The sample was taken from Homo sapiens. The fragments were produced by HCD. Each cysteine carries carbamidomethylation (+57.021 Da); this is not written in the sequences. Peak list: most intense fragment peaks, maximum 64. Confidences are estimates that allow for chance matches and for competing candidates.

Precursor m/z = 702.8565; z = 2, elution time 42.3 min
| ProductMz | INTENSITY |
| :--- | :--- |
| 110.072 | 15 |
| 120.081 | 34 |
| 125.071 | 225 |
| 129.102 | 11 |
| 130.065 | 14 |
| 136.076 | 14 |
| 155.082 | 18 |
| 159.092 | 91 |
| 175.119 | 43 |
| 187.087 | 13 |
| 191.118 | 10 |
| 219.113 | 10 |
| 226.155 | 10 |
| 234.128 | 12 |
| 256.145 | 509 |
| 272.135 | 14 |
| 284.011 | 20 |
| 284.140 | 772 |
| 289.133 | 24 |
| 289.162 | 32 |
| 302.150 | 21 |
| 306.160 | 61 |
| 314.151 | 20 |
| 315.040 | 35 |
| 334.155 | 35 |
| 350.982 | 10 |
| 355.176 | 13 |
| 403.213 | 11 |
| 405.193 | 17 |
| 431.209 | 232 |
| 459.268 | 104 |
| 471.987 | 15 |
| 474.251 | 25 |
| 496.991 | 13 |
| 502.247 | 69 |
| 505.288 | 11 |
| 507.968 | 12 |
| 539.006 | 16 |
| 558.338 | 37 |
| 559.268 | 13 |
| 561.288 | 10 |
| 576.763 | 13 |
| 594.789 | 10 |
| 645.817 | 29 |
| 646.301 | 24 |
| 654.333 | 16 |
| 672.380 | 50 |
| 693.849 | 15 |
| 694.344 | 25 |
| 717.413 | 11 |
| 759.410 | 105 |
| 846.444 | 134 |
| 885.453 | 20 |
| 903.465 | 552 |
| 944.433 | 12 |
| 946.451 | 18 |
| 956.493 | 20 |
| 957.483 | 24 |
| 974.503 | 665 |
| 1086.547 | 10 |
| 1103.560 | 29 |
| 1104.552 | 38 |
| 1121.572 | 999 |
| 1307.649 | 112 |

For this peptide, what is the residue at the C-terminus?
Arginine (R).

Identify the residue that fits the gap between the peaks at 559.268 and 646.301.
Spacing 87.033 -> serine (S), residue mass 87.032.

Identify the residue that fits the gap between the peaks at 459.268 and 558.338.
The two peaks differ by 99.070; this matches valine (V), residue mass 99.068.

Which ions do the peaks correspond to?
y1 +R 175.119; y2 +N 289.162; y4 +GI 459.268; y5 +V 558.338; y6 +N 672.380; y7 +S 759.410; y8 +S 846.444; y9 +G 903.465; y10 +A 974.503; y11 +F 1121.572; y11^2 561.288; y12 +W 1307.649; y12^2 654.333; b2 +PW 284.140; b3 +F 431.209; b4 +A 502.247; b5 +G 559.268; b6 +S 646.301; b9 +SNV 946.451; y2-NH3 272.135; y9-H2O 885.453; y10-H2O 956.493; y10-NH3 957.483; y11-H2O 1103.560; y11-NH3 1104.552; y12-NH3^2 645.817; a2 256.145; a3 403.213; a4 474.251; precursor-H2O^2 693.849; precursor-NH3^2 694.344; int FA-CO 191.118; int FA 219.113; int WF-CO 306.160; int WF 334.155; int WFA 405.193; imm(F) 120.081; imm(W) 159.092

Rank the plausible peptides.
1. PWFAGSSNVGINR, very strong, 99%

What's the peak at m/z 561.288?
The ion y11^2 gives the peak at m/z 561.288; it corresponds to the last 11 residues (FAGSSNVGINR), charge 2+.

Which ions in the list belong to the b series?
b2, b3, b4, b5, b6 and b9.

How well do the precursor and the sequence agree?
m/z (calc) = 702.8546; error = +2.7 ppm.